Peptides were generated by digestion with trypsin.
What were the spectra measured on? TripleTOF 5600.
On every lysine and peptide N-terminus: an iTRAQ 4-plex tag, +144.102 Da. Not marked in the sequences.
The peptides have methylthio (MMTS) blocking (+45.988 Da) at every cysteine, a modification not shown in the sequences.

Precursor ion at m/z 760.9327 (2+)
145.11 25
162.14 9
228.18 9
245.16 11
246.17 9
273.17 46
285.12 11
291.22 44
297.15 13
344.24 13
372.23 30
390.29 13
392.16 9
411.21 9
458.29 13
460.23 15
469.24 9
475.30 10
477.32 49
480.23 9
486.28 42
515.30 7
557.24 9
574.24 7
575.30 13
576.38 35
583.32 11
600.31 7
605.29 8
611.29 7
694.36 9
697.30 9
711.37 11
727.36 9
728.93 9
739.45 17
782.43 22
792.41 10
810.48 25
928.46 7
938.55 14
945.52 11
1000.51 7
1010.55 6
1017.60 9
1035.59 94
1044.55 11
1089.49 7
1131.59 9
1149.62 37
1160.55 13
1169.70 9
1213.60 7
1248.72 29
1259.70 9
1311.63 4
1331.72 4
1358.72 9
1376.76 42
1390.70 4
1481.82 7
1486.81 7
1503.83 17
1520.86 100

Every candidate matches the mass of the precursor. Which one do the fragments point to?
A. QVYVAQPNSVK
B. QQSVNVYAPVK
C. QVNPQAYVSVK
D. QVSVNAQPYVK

Answer: C
Tally of matched b and y ions: 9 for A, 5 for B, 17 for C and 7 for D.

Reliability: confident
What each peak is: intact tag (145.11); b1 (273.17); y1 (291.22); a2 (344.24); b2 (372.23); y2 (390.29); a3 (458.29); b3-NH3 (469.24); y3 (477.32); b3 (486.28); y4 (576.38); b4 (583.32); b5-NH3 (694.36); y5 (739.45); b6 (782.43); y6 (810.48); b7-NH3 (928.46); y7 (938.55); y8-H2O (1017.60); y8 (1035.59); b8 (1044.55); b9 (1131.59); y9 (1149.62); y10 (1248.72); p (1520.86)